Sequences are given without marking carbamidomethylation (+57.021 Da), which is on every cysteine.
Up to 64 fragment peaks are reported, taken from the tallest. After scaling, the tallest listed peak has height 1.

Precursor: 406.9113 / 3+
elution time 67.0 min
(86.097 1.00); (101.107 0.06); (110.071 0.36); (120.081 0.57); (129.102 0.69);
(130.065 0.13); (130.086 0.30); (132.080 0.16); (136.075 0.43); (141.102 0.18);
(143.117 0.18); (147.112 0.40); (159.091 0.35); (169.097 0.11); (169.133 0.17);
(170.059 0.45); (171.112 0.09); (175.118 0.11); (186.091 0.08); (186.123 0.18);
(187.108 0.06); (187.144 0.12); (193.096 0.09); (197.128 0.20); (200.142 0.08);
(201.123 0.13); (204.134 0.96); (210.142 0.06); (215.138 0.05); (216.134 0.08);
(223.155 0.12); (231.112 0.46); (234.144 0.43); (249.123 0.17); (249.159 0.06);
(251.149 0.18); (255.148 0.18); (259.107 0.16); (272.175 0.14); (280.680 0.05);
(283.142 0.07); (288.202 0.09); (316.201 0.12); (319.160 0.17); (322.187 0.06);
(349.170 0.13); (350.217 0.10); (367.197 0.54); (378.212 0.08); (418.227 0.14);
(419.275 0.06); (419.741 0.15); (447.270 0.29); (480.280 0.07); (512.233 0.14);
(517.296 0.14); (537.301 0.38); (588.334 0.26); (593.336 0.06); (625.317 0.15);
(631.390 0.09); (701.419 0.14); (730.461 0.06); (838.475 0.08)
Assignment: APVIHIAVVDGK [99%]
Modified residues: none
Elemental formula: C56H95N15O15
Calculated mass: 1217.7132 Da
Precursor error: -0.9 ppm
Backbone bonds with an ion: 9 of 11
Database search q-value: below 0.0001
Observed mass: 1217.712 Da
Stretches of unproven order: A1-P2, V3-I4
Assigned peaks: {"86.097": "imm. L/I", "101.107": "imm. K", "110.071": "imm. H", "129.102": "y1-18", "130.086": "y1-17", "141.102": "a2", "147.112": "y1", "169.097": "b2", "186.123": "y2-18", "187.108": "y2-17", "204.134": "y2", "316.201": "b6^2", "319.160": "y3", "322.187": "HIA internal", "350.217": "VIH internal", "418.227": "y4", "419.741": "y8^2", "447.270": "PVIH internal", "517.296": "y5", "588.334": "y6", "631.390": "b6", "701.419": "y7", "838.475": "y8"}

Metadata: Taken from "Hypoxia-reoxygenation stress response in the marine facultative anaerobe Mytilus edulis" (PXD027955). The sample was prepared from Mytilus edulis. Experimental condition: material: digestive gland mitochondria; extract: phosphoprotein enrichment; treatment: hypoxia-reoxygenation (10 min anoxia, 15 min reoxygenation). The digesting enzyme was trypsin. MS used: Q Exactive.